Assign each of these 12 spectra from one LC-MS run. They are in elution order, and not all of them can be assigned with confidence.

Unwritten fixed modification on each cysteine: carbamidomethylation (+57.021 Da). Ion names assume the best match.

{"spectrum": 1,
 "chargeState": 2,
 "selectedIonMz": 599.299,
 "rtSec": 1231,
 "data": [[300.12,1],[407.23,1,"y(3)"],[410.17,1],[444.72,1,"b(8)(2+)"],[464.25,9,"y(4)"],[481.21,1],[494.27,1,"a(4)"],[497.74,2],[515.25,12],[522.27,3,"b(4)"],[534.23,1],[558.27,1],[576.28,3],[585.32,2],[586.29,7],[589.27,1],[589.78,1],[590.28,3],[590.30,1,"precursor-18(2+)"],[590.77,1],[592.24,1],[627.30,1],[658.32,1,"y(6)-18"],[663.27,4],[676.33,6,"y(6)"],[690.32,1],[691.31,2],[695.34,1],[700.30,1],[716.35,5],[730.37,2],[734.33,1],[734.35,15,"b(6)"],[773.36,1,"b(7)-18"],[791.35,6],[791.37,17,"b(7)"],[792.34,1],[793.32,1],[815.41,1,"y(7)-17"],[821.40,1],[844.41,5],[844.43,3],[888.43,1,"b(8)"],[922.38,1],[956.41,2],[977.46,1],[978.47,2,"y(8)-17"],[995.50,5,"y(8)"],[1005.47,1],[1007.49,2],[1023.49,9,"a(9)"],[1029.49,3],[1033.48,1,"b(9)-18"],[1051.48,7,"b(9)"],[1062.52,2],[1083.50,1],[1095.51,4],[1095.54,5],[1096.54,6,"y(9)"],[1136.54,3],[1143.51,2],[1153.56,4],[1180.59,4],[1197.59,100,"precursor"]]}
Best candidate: TTYRPDGPYK
Match probability: 0.99
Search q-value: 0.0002
Precursor neutral mass: 1196.583 Da

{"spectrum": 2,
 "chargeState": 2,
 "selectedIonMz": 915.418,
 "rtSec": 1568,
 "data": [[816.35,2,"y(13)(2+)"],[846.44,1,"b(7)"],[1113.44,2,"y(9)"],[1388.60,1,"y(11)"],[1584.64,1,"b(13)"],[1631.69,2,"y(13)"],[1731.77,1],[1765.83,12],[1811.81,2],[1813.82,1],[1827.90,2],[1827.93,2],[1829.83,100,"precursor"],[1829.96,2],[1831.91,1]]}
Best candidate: VVNEFKEEM[Oxidation]ACCAVK
Match probability: 0.90
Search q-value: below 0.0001
Precursor neutral mass: 1828.821 Da

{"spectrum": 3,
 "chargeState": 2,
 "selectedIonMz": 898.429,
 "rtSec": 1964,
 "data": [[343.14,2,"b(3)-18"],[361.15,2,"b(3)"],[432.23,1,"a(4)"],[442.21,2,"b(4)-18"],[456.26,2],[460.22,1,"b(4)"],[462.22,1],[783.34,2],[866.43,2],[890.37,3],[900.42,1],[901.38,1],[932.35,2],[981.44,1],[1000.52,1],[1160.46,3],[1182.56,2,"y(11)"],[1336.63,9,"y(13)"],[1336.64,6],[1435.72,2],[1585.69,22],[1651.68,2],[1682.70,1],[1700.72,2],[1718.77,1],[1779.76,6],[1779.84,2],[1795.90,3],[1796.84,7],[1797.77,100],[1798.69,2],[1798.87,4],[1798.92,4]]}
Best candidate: CVTVPGPPENNGCPIGK
Match probability: 0.60
Lower-ranked matches: none of these (confidence 0.40)
Precursor neutral mass: 1794.843 Da

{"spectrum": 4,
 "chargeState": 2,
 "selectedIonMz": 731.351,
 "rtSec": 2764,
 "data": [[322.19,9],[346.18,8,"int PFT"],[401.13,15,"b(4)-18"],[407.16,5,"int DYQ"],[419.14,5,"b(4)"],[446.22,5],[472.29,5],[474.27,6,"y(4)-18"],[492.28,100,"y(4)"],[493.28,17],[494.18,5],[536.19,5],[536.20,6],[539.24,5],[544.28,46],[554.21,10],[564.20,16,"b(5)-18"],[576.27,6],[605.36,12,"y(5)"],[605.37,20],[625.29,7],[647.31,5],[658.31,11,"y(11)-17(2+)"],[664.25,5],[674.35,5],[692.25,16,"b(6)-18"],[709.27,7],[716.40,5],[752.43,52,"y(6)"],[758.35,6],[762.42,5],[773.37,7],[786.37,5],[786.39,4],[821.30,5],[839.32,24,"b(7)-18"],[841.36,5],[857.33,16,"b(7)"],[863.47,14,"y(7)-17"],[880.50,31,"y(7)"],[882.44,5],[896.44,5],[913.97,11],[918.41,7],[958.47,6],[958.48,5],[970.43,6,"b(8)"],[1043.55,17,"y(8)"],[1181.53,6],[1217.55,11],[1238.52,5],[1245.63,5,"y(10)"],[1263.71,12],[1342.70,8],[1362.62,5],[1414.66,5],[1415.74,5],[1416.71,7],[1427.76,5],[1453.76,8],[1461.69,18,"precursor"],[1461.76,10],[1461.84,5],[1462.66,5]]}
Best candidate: ESSDYQFIPFTK
Match probability: 0.99
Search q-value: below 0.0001
Precursor neutral mass: 1460.687 Da

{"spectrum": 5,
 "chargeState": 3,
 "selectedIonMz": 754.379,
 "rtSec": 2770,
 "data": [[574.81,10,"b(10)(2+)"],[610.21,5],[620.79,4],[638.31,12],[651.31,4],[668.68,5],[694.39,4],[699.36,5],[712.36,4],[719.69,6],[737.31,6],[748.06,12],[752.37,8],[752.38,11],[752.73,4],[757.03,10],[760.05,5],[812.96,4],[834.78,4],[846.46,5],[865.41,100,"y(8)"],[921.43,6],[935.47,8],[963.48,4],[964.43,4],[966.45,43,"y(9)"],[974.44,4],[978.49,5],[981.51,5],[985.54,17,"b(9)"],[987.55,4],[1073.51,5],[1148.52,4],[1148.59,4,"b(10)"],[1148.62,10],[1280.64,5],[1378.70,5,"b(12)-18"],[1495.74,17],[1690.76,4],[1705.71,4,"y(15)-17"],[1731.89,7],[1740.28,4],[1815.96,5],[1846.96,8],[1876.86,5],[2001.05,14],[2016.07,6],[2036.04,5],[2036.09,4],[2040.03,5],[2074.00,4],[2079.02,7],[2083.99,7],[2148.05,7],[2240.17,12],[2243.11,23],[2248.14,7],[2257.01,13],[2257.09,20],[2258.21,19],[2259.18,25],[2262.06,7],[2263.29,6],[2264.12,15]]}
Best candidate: IALIKAEDMYFTPEQYGGSK
Match probability: 0.90
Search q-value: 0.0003
Precursor neutral mass: 2260.115 Da

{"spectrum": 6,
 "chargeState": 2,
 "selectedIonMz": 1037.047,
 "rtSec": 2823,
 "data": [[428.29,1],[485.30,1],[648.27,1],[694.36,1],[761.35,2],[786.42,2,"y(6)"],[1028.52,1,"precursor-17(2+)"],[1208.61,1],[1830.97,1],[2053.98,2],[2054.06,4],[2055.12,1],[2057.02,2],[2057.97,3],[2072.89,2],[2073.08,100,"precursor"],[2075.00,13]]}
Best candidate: DKLANFQLIEDQLQNQR
Match probability: 0.60
Lower-ranked matches: none of these (confidence 0.40)
Precursor neutral mass: 2072.079 Da
Likely interfering peptide: NADEFALTYDTSGTVGPAIK, charge 2, m/z 1035.51; its peaks: y(4) 428.29, b(6) 648.27, b(7) 761.35, y(12) 1208.61

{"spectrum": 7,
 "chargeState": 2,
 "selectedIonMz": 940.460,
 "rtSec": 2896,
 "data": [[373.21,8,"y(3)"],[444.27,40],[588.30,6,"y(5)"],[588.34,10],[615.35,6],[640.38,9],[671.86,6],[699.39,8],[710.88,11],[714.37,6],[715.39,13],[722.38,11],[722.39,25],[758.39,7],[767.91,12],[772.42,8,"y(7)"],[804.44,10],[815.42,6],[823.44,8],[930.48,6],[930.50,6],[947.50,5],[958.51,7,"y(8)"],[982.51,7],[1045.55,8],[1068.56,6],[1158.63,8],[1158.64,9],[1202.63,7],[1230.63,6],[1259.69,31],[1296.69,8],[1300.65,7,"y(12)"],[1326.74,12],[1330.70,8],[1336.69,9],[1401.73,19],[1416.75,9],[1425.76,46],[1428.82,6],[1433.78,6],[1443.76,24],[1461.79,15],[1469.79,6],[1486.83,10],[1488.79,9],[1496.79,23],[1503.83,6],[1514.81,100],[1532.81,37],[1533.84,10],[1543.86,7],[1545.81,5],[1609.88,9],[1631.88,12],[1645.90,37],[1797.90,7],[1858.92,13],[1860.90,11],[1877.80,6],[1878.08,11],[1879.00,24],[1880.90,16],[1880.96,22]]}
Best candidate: SLTYDAGDVWAITNPEK
Match probability: 0.90
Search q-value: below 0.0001
Precursor neutral mass: 1878.905 Da

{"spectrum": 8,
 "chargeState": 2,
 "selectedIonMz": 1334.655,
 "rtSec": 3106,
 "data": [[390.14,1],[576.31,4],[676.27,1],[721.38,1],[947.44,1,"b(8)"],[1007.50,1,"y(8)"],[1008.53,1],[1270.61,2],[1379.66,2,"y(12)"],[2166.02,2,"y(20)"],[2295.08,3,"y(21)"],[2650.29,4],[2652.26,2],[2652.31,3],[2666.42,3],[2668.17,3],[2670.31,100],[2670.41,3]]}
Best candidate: FILEGEEEVGSVSLGDFVNENKEK
Match probability: 0.60
Lower-ranked matches: none of these (confidence 0.40)
Precursor neutral mass: 2667.295 Da

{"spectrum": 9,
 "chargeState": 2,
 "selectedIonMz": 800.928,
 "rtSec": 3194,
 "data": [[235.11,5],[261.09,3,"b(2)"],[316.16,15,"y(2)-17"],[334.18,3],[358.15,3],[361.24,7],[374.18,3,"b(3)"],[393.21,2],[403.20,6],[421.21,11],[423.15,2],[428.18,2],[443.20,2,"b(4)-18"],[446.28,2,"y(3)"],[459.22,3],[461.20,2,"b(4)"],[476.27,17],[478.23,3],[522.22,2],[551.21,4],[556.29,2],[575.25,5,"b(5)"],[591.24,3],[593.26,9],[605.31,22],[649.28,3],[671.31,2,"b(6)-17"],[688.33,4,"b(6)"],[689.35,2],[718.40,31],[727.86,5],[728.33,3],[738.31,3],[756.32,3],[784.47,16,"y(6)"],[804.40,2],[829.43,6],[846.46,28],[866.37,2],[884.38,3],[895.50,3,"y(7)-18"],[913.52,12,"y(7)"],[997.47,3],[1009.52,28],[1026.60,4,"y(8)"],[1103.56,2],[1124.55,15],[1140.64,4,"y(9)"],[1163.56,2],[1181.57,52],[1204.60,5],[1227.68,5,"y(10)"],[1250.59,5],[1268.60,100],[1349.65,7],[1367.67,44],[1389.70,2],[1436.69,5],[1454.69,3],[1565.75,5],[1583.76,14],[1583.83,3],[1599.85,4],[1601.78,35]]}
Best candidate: MELSNIEPQIIWK
Match probability: 0.90
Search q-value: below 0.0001
Precursor neutral mass: 1599.841 Da

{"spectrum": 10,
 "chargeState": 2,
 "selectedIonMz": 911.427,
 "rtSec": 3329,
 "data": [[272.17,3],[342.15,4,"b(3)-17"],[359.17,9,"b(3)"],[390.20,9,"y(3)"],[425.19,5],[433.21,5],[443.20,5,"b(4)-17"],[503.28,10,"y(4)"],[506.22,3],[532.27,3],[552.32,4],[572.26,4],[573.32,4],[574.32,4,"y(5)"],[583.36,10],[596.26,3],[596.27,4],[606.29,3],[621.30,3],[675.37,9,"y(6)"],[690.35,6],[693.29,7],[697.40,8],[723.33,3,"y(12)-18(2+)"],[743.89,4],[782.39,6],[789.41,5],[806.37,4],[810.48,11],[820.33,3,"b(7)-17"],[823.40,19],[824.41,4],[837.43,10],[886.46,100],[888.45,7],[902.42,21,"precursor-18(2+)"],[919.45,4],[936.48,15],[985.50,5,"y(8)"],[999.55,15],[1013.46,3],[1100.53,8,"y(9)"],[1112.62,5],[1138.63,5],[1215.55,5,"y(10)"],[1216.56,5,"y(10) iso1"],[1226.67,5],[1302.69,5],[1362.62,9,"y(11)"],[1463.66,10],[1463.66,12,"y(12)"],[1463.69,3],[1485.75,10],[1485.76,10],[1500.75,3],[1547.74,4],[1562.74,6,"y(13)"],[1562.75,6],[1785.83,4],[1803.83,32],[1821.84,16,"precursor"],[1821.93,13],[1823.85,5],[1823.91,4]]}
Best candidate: QMVTFDDFYTAIENK
Match probability: 0.99
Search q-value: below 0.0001
Precursor neutral mass: 1820.839 Da

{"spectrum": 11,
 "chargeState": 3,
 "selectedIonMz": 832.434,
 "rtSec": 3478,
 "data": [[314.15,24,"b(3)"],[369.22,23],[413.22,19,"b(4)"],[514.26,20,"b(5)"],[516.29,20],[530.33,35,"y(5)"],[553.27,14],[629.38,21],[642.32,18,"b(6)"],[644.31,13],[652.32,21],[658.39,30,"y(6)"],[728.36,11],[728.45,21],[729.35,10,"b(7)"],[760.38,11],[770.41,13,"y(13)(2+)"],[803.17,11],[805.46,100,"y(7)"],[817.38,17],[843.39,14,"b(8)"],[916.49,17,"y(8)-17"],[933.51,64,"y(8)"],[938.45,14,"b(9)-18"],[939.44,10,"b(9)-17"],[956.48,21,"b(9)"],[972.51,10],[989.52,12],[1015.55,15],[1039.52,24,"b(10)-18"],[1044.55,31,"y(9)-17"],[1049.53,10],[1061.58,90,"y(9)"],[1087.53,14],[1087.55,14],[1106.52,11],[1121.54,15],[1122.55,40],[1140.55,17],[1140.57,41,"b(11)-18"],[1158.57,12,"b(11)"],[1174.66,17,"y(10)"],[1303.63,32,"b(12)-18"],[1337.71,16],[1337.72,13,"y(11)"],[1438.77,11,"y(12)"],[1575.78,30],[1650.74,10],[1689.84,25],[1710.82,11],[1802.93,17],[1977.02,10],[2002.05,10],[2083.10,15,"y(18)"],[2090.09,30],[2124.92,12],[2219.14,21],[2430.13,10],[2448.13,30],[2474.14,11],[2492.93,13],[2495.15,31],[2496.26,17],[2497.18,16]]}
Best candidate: ANQVTQSNITTYLQQFQNLGVK
Match probability: 0.99
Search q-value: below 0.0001
Precursor neutral mass: 2494.280 Da

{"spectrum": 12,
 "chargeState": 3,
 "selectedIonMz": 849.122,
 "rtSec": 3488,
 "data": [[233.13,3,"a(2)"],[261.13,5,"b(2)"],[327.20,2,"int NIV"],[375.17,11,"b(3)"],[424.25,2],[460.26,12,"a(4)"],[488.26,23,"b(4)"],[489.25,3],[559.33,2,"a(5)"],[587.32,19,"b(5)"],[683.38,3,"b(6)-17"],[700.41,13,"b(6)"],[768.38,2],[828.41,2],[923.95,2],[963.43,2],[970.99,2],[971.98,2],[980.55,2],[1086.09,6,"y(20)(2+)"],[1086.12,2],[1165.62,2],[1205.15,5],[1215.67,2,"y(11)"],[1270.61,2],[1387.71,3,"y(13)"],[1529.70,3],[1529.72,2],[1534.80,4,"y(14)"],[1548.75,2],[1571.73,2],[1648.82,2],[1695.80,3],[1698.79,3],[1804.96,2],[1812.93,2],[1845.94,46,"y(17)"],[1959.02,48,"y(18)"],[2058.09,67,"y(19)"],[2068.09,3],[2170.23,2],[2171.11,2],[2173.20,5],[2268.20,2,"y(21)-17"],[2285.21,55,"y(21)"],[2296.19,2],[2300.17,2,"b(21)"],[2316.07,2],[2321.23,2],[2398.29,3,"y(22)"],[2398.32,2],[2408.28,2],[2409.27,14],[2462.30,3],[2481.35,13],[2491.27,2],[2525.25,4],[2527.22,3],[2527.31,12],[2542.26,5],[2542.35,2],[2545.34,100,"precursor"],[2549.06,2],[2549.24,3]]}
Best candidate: M[Oxidation]INIVLPVDFGDRSEQLVDAAVK
Match probability: 0.90
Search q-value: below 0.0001
Precursor neutral mass: 2544.344 Da

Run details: Sample from Chryseobacterium nematophagum. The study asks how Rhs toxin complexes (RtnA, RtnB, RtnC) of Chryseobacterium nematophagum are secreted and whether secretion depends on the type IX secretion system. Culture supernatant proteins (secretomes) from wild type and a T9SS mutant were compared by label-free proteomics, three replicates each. Experimental condition: material: culture supernatant (secreted proteins); time: overnight culture; extract: TCA precipitation. The peptides come from proteins digested with trypsin. Instrument for these spectra: timsTOF HT.